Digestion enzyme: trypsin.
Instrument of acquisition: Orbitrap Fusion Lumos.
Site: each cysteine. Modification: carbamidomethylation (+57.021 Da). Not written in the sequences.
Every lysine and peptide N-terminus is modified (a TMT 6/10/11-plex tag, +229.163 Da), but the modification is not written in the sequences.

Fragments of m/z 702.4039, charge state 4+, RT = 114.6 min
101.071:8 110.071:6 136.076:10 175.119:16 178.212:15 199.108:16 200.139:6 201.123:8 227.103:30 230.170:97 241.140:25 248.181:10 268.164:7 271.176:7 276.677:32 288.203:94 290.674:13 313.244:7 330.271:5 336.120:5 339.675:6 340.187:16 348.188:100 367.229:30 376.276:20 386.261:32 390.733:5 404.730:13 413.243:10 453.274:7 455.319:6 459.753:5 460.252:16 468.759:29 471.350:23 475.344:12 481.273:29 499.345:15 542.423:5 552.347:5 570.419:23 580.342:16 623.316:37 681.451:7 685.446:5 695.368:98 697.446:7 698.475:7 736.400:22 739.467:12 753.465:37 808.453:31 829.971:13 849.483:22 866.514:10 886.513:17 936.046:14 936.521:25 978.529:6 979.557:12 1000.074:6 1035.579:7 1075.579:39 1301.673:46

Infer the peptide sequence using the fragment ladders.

Taking the precursor at m/z 702.4039 with its charge of 4+, we get a neutral mass of 2805.586 Da.

y-ion series, C-terminus onward, starting at 19.018 (water plus a proton):
y1 175.119: +156.101 = R
y2 288.203: +113.084 = L/I
y4 460.252: +172.049 = tentatively D + G, order unknown
y5 623.316: +163.064 = Y
y6 736.400: +113.084 = L/I
y7 849.483: +113.083 = L/I
y8 978.529: +129.046 = E
y9 1075.579: +97.050 = P
y11 1301.673: +226.094 = tentatively E + P, order unknown
MH+ minus the last y ion: 1504.92 = a gap of unknown composition

Series: b; read from: N-terminus; start: a proton (1.007):
b1 367.229: +366.222 = H with the terminal +229.16
b2 481.273: +114.044 = N
b3 580.342: +99.069 = V
b4 695.368: +115.026 = D
b5 808.453: +113.085 = L/I
b7 1035.579: +227.126 = tentatively A + R, or L/I + N, or Q + V, order unknown

Joining the ladders at b 1035.579 and y 1301.673: 470.35 = tentatively K(+229.16) + L/I, order unknown

These singly charged ions give only part of the sequence: HNVDL{227.126}{470.35}{226.094}PELLY{172.049}LR. L stands for leucine or isoleucine, which have the same mass.

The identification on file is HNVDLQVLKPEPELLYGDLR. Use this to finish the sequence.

227.126 Da is QV, whose residues add up to 227.127.
470.35 Da is LK[TMT6plex], whose residues add up to 470.342.
226.094 Da is PE, whose residues add up to 226.095.
172.049 Da is GD, whose residues add up to 172.048.
The peptide's calculated mass is 2805.579 Da.

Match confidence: very high, 99%
Matched peaks: 348.19 = b4(2+); 695.37 = b4; 230.17 = tag ion; 288.20 = y2; 1301.67 = y11; 1075.58 = y9; 753.47 = b9(2+); 623.32 = y5; 808.45 = b5; 367.23 = b1; 227.10 = int PE; 468.76 = b6(2+); 481.27 = b2; 241.14 = b2(2+); 570.42 = int VLK; 471.35 = int LK; 736.40 = y6; 849.48 = y7; 886.51 = y13(2+); 340.19 = int PEL; 580.34 = b3; 460.25 = y4; 175.12 = y1; 199.11 = int PE-CO; 936.05 = y14(2+); 290.67 = b3(2+); 829.97 = y12(2+); 404.73 = b5(2+); 979.56 = b13(2+); 866.51 = b11(2+); 136.08 = imm Y; 101.07 = imm Q; 271.18 = y2-NH3; 453.27 = a2; 697.45 = int LKPE; 1035.58 = b7; 698.48 = int QVLK; 1000.07 = y15(2+); 978.53 = y8; 110.07 = imm H; 455.32 = int KP; 339.68 = b4-NH3(2+); 552.35 = a3; 336.12 = int YGD; 459.75 = b6-H2O(2+)